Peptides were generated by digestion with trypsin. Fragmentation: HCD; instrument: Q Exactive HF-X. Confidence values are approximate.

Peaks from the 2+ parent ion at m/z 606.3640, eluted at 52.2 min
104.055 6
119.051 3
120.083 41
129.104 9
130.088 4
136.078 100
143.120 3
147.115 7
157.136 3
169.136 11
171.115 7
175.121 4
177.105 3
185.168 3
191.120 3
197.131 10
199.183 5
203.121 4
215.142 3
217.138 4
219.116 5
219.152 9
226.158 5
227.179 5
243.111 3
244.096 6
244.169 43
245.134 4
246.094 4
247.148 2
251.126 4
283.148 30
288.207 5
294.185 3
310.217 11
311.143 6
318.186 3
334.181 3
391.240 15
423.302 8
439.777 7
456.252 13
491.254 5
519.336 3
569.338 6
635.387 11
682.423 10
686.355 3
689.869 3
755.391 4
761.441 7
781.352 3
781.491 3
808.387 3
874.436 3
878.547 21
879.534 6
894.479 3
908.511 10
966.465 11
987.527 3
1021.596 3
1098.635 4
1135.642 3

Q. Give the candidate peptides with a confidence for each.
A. IGYPVILPDPK [firm, 99%]

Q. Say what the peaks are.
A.
129.104,y1-18
130.088,y1-17
136.078,Imm-Y
143.120,a2
147.115,y1
169.136,internal PV-28
171.115,b2
197.131,internal PV
199.183,internal IL-28
226.158,y2-18
227.179,internal IL
244.169,y2
310.217,internal PVI
334.181,b3
423.302,internal PVIL
439.777,y8(2+)
456.252,y4
569.338,y5
635.387,internal PVILPD
682.423,y6
781.491,y7
878.547,y8
1098.635,y10
Further peaks fit a co-eluting peptide: YFMNENLFNQKPFK (3+, m/z 607.31): y2 294.185, b2 311.143, y3 391.240, y4 519.336, y6 761.441, y7 908.511, y8 1021.596, y9 1135.642